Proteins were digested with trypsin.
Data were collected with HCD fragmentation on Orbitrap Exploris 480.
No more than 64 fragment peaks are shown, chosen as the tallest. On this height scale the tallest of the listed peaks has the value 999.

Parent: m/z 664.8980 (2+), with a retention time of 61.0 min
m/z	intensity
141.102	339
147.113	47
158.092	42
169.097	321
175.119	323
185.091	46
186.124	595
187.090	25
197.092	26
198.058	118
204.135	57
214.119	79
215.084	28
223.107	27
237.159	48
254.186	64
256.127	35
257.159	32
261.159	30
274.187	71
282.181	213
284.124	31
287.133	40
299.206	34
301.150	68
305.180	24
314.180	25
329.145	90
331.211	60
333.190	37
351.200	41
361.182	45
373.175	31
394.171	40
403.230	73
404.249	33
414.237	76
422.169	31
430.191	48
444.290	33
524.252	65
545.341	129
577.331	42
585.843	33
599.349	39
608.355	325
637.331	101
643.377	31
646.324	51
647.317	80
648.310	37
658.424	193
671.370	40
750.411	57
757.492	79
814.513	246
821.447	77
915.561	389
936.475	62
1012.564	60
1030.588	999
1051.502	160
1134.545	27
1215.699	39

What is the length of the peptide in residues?
Its length is 12 residues.

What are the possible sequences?
1) IK[Carbamidomethyl]DTGVITLGVR 0.90

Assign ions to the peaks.
y1-NH3 158.092; y1 175.119; y2-NH3 257.159; y2 274.187; b2-NH3 282.181; b2 299.206; K[Carbamidomethyl]D internal 301.150; y3-NH3 314.180; y3 331.211; b3 414.237; y4 444.290; y5 545.341; y11-H2O^2 599.349; y11^2 608.355; a6 643.377; y6 658.424; b6 671.370; y7 757.492; y8 814.513; y9 915.561; y10 1030.588; y11 1215.699

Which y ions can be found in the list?
y1, y2, y3, y4, y5, y6, y7, y8, y9, y10 and y11.

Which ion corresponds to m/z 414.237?
The m/z 414.237 peak is b3, meaning the first 3 residues (IKD), charge 1+.

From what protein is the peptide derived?
Glutamate and aspartate transporter subunit periplasmic-binding component of ABC superfamily (gltI, Q1LRE1), residues 33 to 44.